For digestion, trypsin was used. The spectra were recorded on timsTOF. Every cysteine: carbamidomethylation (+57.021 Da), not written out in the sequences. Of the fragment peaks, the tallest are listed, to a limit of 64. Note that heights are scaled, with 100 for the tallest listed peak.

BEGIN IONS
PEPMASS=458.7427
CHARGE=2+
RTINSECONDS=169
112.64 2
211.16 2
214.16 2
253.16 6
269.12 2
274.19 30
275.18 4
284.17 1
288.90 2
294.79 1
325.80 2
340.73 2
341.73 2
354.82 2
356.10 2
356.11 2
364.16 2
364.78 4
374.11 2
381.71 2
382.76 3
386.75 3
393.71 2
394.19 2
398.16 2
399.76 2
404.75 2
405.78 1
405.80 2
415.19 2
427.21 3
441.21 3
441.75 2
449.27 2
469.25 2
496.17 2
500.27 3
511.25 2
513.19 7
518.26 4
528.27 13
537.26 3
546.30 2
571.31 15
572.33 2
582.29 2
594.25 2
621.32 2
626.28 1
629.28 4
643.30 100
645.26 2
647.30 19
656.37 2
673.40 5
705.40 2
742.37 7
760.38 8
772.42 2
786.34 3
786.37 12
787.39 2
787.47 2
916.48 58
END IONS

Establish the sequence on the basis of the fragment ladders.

For the precursor at m/z 458.7427 in charge state 2+, the neutral mass is 915.471 Da.

y-ion ladder, read starting at the C-terminus, from H2O plus a proton (19.018):
y2 274.19: +255.17 = a gap that could be R + V
y4 518.26: +244.07 = a gap that could be D + E, or M(+15.99) + P
y5 647.30: +129.04 = E
The last y ion falls 269.18 short of MH+, which corresponds to a gap that could be L/I + R

b series from the N-terminal end, starting value H+ (1.007):
b(n) 528.27: +527.26 = residues not identified by this step
b(n) 643.30: +115.03 = D
b(n) 742.37: +99.07 = V
Remaining mass between the last b ion and MH+ - H2O: 156.10 = R

From b 528.27, y 518.26 and the neutral mass: 129.04 = E

That gives [269.18]EEDVR; these steps do not settle the rest.

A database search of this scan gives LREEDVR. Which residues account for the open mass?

The gap of 269.18 is LR, calculated 269.185.
Whole peptide: calculated 915.477 Da, measured 915.471.

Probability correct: 99%
Fragment assignments: 274.19 = y2+, 518.26 = y4+, 647.30 = y5+, 528.27 = b4+, 643.30 = b5+, 742.37 = b6+, 629.28 = y5-H2O+, 786.37 = y6-NH3+, 253.16 = b2-NH3+, 511.25 = b4-NH3+, 626.28 = b5-NH3+, 916.48 = parent+, 415.19 = int. REE